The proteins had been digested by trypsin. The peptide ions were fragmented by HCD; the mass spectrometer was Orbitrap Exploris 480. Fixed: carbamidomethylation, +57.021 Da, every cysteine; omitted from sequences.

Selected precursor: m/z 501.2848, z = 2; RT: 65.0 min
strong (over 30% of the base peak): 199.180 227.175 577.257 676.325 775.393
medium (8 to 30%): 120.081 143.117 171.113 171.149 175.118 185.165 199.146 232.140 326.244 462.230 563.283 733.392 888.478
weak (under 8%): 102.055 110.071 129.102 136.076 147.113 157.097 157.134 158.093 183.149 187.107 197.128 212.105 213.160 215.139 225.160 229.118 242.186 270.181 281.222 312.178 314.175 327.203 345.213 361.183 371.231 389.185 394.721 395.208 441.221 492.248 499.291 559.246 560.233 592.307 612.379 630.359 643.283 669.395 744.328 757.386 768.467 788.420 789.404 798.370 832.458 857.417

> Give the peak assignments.
102.055 (Imm-E); 158.093 (y1-NH3); 171.149 (VV-CO internal); 175.118 (y1); 185.165 (LV-CO internal); 199.146 (VV internal); 199.180 (a2); 213.160 (LV internal); 227.175 (b2); 232.140 (y2); 326.244 (b3); 361.183 (y3); 462.230 (y4); 559.246 (y5-H2O); 560.233 (y5-NH3); 577.257 (y5); 676.325 (y6); 757.386 (y7-H2O); 775.393 (y7); 888.478 (y8)

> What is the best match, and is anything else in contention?
1. LLVVDTEGR 0.99
Looks chimeric with: GLVGIAM(ox)PTK (2+, m/z 501.79): 147.113 (y1); 171.113 (b2); 270.181 (b3); 327.203 (b4); 345.213 (y3); 492.248 (y4); 563.283 (y5); 733.392 (y7); 832.458 (y8)